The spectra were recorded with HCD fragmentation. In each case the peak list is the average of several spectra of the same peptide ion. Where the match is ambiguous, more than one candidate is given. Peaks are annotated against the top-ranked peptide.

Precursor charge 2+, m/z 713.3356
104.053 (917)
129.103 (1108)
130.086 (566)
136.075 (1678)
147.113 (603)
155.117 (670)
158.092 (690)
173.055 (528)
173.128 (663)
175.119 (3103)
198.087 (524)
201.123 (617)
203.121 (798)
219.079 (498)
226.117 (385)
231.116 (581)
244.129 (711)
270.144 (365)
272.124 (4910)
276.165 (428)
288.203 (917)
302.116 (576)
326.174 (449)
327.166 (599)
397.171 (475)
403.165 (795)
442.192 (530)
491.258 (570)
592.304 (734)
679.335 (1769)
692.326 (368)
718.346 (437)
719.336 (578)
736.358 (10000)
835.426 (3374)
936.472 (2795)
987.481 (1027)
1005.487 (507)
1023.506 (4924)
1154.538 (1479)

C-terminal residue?
Arginine (R).

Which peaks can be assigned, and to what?
104.053: M immonium
158.092: y(1)-NH3
173.055: b(2)
173.128: internal-TV-CO
175.119: y(1)
201.123: internal-TV
203.121: internal-VM-CO
219.079: internal-MS
231.116: internal-VM
244.129: a(3)
272.124: b(3)
276.165: y(2)
403.165: b(4)
491.258: y(4)
592.304: y(5)
679.335: y(6)
718.346: y(7)-H2O
719.336: y(7)-NH3
736.358: y(7)
835.426: y(8)
936.472: y(9)
1005.487: y(10)-H2O
1023.506: y(10)
1154.538: y(11)

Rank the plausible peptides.
GDVMSTVGSTNTTR
Assignment confidence: 99%

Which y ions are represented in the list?
y1, y2, y4, y5, y6, y7, y8, y9, y10 and y11.

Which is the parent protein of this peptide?
Pyruvate kinase II (pykA, P21599), residues 462 to 475.

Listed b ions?
b2, b3 and b4.

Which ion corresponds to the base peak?
The peak at m/z 736.358 is assigned to y(7), which represents the last 7 residues (GSTNTTR), charge 1+.